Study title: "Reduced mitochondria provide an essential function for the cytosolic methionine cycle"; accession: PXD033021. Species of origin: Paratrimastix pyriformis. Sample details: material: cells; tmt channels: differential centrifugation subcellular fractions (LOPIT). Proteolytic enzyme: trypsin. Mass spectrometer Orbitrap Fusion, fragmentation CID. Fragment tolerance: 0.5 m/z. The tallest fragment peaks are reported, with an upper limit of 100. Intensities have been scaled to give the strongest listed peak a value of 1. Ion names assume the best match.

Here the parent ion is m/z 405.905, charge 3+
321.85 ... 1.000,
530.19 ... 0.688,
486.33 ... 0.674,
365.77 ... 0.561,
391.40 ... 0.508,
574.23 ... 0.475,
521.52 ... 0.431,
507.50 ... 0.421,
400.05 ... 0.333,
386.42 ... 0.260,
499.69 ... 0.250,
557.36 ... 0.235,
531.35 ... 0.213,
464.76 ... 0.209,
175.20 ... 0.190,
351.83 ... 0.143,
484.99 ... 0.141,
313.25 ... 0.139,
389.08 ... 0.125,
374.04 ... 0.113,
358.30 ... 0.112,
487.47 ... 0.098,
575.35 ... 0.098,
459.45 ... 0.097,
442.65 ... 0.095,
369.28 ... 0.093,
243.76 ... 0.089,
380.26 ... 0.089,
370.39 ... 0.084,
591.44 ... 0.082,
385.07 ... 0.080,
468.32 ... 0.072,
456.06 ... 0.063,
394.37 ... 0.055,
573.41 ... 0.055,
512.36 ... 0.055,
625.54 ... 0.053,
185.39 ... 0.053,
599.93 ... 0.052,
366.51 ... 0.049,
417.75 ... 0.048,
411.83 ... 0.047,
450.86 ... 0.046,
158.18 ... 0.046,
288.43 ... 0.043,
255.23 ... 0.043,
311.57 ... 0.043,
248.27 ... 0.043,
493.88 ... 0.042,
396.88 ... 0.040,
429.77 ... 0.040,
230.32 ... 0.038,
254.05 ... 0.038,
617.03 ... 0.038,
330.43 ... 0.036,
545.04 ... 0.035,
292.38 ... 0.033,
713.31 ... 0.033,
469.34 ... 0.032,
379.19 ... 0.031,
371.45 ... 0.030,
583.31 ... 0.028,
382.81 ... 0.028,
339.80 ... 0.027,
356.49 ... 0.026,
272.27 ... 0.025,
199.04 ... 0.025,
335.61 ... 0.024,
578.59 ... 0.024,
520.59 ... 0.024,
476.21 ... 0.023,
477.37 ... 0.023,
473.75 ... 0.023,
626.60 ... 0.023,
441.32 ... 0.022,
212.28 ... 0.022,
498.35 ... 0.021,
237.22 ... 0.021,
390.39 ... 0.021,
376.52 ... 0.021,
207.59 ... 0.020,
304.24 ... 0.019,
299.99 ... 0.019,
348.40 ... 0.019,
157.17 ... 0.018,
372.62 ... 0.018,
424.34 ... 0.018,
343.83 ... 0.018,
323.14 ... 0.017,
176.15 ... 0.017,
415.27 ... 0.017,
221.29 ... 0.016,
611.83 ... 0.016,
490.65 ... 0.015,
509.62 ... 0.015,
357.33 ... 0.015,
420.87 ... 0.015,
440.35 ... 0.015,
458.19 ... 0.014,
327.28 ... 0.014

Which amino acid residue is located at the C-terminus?
Arginine, i.e. R.

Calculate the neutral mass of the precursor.
First m/z − 1.00728, then × 3: 1214.693 Da.

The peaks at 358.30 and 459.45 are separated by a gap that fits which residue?
The residue mass of threonine (T) is 101.05, which matches the gap of 101.15.

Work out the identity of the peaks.
y1	175.20
y4++	243.76
y5++	321.85
b1	358.30
b4++	365.77
y3	389.08
prec-H2O+++	400.05
b2	459.45
b6++	464.76
y4	486.33
y4 iso1	487.47
b7++	521.52
b3-NH3	557.36
b3	574.23
b3 iso1	575.35

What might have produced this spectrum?
(+229.16)-QTDRPTLR
Match probability: 99%

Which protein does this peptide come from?
Glycosyl hydrolase family 13 catalytic domain-containing protein (PAPYR_4245, A0ABQ8UKV8), residues 342 to 349 (other genes whose proteins hold it: 1).

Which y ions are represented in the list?
y1, y3, y4 and y5.